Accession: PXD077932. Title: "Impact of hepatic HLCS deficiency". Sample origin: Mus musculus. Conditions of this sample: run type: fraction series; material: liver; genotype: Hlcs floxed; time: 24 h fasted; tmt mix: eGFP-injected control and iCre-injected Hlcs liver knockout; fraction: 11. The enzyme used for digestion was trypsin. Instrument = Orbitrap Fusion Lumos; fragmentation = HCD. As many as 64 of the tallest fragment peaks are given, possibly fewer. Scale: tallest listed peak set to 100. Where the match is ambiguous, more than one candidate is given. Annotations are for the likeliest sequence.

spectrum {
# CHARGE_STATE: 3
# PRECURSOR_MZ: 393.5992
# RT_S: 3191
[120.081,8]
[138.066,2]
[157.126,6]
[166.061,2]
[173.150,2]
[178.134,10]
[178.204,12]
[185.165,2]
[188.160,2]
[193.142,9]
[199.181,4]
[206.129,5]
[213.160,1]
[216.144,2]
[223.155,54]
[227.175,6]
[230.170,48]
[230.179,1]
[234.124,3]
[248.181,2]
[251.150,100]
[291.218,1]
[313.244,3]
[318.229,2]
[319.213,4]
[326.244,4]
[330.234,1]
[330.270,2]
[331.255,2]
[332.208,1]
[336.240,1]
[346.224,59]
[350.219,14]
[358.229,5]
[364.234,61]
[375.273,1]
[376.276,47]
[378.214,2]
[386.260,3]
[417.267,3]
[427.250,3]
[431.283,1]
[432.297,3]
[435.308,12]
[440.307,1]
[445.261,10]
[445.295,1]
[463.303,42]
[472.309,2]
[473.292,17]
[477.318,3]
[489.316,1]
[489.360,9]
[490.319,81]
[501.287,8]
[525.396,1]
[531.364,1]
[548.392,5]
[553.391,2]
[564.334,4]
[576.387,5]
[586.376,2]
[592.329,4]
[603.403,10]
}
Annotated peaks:
- y1 +K[+229.1629], 376.276
- y2 +N, 490.319
- y3 +I, 603.403
- b2 +HL, 251.150
- b3 +I, 364.234
- b4 +V, 463.303
- b5 +L, 576.387
- y2-H2O, 472.309
- y2-NH3, 473.292
- y3-NH3, 586.376
- b3-H2O, 346.224
- b4-H2O, 445.295
- a2, 223.155
- a3, 336.240
- a4, 435.308
- a5, 548.392
- IV-CO internal, 185.165
- LI-CO internal, 199.181
- IV internal, 213.160
- LI internal, 227.175
- LIV internal, 326.244
- cleaved tag, 230.170
First choice: HLIVLINK[+229.1629]
Estimated probability: 99%
Mods: a TMT 6/10/11-plex tag on K8
Matched intensity: 78%
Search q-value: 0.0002